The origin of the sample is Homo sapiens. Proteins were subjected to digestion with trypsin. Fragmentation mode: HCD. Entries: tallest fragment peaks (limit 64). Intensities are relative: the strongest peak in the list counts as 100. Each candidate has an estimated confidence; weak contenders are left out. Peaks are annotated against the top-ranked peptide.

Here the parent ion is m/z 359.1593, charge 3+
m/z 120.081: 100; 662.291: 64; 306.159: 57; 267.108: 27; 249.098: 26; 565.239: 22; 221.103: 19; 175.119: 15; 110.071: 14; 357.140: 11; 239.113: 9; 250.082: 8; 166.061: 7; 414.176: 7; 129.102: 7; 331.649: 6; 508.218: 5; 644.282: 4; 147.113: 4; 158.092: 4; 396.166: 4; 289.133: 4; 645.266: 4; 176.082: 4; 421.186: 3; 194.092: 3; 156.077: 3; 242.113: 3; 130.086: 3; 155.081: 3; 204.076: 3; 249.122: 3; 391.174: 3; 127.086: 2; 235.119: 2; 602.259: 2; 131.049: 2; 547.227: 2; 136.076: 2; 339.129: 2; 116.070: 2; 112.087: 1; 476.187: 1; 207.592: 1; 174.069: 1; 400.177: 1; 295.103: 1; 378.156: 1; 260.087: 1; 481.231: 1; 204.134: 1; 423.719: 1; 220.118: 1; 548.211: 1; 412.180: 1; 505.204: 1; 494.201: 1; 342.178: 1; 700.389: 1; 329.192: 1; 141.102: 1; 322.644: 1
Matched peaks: 110.07: imm(H), 112.09: imm(R-NH3), 120.08: imm(F), 127.09: int. PG-CO, 155.08: int. PG, 158.09: y1-NH3, 175.12: y1, 207.59: b3++, 235.12: int. HP, 239.11: int. Q[Deamidated]H-CO, 242.11: int. PGS, 249.12: a2, 260.09: int. GSD, 267.11: int. Q[Deamidated]H, 289.13: y2-NH3, 306.16: y2, 322.64: y6-H2O++, 331.65: y6++, 357.14: int. PGSD, 391.17: y7-H2O++, 396.17: b3-H2O, 400.18: y7++, 414.18: b3, 421.19: y3, 494.20: b4-NH3, 508.22: y4, 547.23: y5-H2O, 548.21: y5-NH3, 565.24: y5, 644.28: y6-H2O, 645.27: y6-NH3, 662.29: y6
Likeliest peptide: FQ[Deamidated]HPGSDMR
Confidence: high, 99%
Chemical formula: C45H66N14O15S
Theoretical neutral mass: 1074.4553 Da
Intensity explained: 78%
Bond coverage: 7 of 8
Protein: Caveolae-associated protein 2 (CAVIN2, O95810)
Protein's organism: Homo sapiens